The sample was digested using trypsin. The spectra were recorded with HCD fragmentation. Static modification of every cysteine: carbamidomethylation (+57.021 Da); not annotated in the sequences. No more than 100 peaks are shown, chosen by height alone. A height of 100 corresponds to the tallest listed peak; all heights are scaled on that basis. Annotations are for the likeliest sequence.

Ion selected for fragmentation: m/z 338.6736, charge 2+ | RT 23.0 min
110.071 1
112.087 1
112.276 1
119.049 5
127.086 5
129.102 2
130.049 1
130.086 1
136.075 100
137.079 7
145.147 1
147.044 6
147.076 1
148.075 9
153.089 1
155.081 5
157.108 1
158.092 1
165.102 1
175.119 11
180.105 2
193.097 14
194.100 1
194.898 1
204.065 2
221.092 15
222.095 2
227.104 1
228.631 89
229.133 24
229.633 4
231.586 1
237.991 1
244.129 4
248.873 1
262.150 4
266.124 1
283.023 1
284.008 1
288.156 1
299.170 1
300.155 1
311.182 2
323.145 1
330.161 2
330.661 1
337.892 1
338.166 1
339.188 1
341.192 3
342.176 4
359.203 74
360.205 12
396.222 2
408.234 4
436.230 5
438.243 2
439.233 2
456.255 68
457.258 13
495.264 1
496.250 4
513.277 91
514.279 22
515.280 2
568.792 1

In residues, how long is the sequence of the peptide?
It contains 6 residues.

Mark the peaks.
175.119 y1 +R, 262.150 y2 +S, 359.203 y3 +P, 456.255 y4 +P, 228.631 y4++, 513.277 y5 +G, 221.092 b2 +YG, 157.108 y1-H2O, 158.092 y1-NH3, 341.192 y3-H2O, 342.176 y3-NH3, 438.243 y4-H2O, 439.233 y4-NH3, 495.264 y5-H2O, 496.250 y5-NH3, 193.097 a2, 330.161 prec-NH3++, 127.086 internal-GP-CO, 155.081 internal-GP, 112.087 immonium R-NH3, 136.075 immonium Y, 137.079 immonium Y isotope, 194.100 a2 isotope, 222.095 b2 isotope, 229.133 y4++ isotope, 229.633 y4++ 2nd isotope, 330.661 prec-NH3++ isotope, 360.205 y3 isotope, 457.258 y4 isotope, 514.279 y5 isotope, 515.280 y5 2nd isotope

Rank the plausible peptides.
YGPPSR (99%)

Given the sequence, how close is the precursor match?
m/z (calc) = 338.6743; error = -2.0 ppm.